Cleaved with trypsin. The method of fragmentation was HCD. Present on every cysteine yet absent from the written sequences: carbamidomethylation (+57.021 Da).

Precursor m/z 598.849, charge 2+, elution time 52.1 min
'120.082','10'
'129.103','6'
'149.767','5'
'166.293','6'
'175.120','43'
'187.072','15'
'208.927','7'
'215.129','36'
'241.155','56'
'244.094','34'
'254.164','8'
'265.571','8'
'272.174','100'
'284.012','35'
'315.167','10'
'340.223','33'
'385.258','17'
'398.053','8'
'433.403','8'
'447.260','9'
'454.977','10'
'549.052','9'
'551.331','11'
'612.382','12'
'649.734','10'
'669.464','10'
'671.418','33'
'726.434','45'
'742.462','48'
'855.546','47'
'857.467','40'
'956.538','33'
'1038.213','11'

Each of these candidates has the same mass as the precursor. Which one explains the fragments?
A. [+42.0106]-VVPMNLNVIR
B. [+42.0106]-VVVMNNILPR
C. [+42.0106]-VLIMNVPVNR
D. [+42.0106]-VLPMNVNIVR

Choice B ([+42.0106]-VVVMNNILPR). Matched b and y ions by option: 3 for A, 9 for B, 1 for C and 1 for D.

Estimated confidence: 0.99
Peak identities: 175.120 -> y1, 272.174 -> y2, 385.258 -> y3, 612.382 -> y5, 726.434 -> y6, 857.467 -> y7, 956.538 -> y8, 241.155 -> b2, 340.223 -> b3, 254.164 -> y2-H2O